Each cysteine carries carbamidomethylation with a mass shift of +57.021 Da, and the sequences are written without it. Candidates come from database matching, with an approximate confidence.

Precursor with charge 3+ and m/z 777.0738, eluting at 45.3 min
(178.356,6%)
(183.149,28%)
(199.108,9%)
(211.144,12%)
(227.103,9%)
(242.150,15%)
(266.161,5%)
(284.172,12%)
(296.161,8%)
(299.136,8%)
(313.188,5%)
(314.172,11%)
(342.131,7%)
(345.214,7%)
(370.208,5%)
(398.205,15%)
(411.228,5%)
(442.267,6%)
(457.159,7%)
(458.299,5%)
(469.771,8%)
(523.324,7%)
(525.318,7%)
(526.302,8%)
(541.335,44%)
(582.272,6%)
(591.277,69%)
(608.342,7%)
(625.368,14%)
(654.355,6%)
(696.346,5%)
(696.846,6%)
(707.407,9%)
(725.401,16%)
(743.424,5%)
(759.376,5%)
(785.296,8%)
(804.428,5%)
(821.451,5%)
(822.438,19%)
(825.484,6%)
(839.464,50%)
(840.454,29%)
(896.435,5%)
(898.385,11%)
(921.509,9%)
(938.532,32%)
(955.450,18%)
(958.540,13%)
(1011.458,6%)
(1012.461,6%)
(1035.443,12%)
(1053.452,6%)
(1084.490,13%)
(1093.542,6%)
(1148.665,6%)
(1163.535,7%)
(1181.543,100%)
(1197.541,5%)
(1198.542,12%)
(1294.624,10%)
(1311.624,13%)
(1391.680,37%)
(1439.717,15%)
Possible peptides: {"[+42.0106]-ASLKVPSNVPLPEDDAEQLHK": "99%"}
Elemental formula: C102H165N27O35 | Calculated mass: 2328.1961 Da | Mass error: +1.5 ppm | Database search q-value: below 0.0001 | Order not fixed by the main ion series: A1-L3, P6-N8, Q18-L19, H20-K21
Annotation: internal-PL-CO (183.15), internal-PE-CO (199.11), internal-PL (211.14), internal-PE (227.10), internal-QL (242.15), y(2)-H2O (266.16), y(2) (284.17), b(3)-H2O (296.16), internal-PSN (299.14), b(3) (314.17), internal-PED (342.13), internal-VPSN (398.21), b(8)-H2O^2 (411.23), b(4) (442.27), internal-PEDD (457.16), b(9)^2 (469.77), b(5)-H2O (523.32), y(4) (525.32), b(5) (541.34), y(10)-H2O^2 (582.27), y(10)^2 (591.28), internal-PSNVPL (608.34), y(5) (654.36), y(12)^2 (696.35), y(12)^2 iso1 (696.85), b(7)-H2O (707.41), y(6) (725.40), b(8)-H2O (821.45), b(8)-NH3 (822.44), b(8) (839.46), b(9)-NH3 (921.51), b(9) (938.53), y(8) (955.45), y(9) (1084.49), b(11) (1148.67), y(10)-H2O (1163.54), y(10) (1181.54), y(11) (1294.62), y(12) (1391.68)

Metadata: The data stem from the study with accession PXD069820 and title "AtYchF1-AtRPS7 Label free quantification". The material is from Arabidopsis thaliana. Protein digestion was performed with trypsin. Run on Orbitrap Fusion Lumos, fragmented with HCD.